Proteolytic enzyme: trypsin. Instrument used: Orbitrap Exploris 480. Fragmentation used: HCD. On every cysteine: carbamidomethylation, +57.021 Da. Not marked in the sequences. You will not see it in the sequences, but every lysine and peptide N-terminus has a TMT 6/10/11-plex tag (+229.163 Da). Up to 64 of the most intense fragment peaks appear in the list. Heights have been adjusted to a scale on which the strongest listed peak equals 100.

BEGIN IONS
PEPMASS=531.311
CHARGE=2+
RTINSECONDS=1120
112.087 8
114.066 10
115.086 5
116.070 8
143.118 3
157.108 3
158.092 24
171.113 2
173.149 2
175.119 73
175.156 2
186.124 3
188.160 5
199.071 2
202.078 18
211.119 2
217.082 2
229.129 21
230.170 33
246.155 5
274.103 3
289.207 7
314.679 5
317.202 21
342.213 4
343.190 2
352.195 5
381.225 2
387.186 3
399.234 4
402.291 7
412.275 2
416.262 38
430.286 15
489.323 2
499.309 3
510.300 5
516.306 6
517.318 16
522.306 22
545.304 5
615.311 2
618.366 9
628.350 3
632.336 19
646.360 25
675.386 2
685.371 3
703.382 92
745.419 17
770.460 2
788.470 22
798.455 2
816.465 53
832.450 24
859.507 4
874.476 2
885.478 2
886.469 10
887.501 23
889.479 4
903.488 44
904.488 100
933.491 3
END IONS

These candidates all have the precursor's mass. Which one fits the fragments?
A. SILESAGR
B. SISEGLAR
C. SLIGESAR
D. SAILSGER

B, which is SISEGLAR. Matched b and y ions by option: 6 for A, 13 for B, 8 for C and 4 for D.

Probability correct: 0.99
Annotated peaks: 703.38 (b5), 175.12 (y1), 816.47 (b6), 416.26 (y4), 230.17 (tag ion), 646.36 (b4), 158.09 (y1-NH3), 887.50 (b7), 788.47 (a6), 522.31 (parent-H2O++), 229.13 (y2-NH3), 317.20 (b1), 632.34 (y6), 745.42 (y7), 517.32 (b3), 430.29 (b2), 618.37 (a4), 112.09 (immonium R-NH3), 402.29 (a2), 289.21 (a1), 246.16 (y2), 545.30 (y5), 399.23 (y4-NH3), 859.51 (a7), 342.21 (y3-NH3), 628.35 (b4-H2O), 499.31 (b3-H2O), 685.37 (b5-H2O), 274.10 (int SEG), 157.11 (y1-H2O), 387.19 (int ISEG), 143.12 (int GL-CO), 171.11 (int GL), 217.08 (int SE), 675.39 (a5), 489.32 (a3), 798.46 (b6-H2O), 412.28 (b2-H2O), 615.31 (y6-NH3), 199.07 (int SE-H2O)